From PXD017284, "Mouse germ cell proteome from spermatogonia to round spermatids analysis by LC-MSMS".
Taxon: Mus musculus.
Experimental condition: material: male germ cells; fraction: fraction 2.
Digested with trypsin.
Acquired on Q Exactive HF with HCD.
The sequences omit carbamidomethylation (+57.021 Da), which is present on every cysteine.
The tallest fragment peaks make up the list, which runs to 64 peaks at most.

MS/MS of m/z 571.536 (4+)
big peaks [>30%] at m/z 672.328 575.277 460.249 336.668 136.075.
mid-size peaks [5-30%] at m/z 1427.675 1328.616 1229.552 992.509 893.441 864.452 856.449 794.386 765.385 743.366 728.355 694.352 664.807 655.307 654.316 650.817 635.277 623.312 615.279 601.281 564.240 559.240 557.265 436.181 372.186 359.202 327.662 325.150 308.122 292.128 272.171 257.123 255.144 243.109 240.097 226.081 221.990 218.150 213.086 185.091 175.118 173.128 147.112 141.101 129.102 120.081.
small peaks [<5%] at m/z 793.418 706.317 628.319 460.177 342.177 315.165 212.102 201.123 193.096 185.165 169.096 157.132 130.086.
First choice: SGYQQAASEHGLVVIAPDTSPR (99%)
PTMs: none
Calculated mass: 2282.1291 Da
Intensity explained: 75%
Cleavages seen: 15 of 21
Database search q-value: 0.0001
Protein match: S-formylglutathione hydrolase (Esd, Q9R0P3)
Position in protein: 65-86
Protein's organism: Mus musculus
Peak assignments: {"immonium Y": 136.075, "int AP-CO": 141.101, "int AP": 169.096, "y(1)+": 175.118, "int SP": 185.091, "int PD": 213.086, "y(2)-NH3+": 255.144, "int QQ": 257.123, "y(2)+": 272.171, "int YQ": 292.128, "b(3)+": 308.122, "y(6)-H2O++": 327.662, "y(6)++": 336.668, "y(3)-NH3+": 342.177, "y(3)+": 359.202, "y(7)++": 372.186, "b(4)+": 436.181, "y(4)+": 460.249, "y(5)-H2O+": 557.265, "b(5)+": 564.240, "y(5)+": 575.277, "b(12)++": 615.279, "b(6)+": 635.277, "y(6)-H2O+": 654.316, "y(6)-NH3+": 655.307, "b(13)++": 664.807, "y(6)+": 672.328, "b(7)+": 706.317, "y(7)+": 743.366, "y(8)+": 856.449, "b(12)+": 1229.552, "b(13)+": 1328.616, "b(14)+": 1427.675}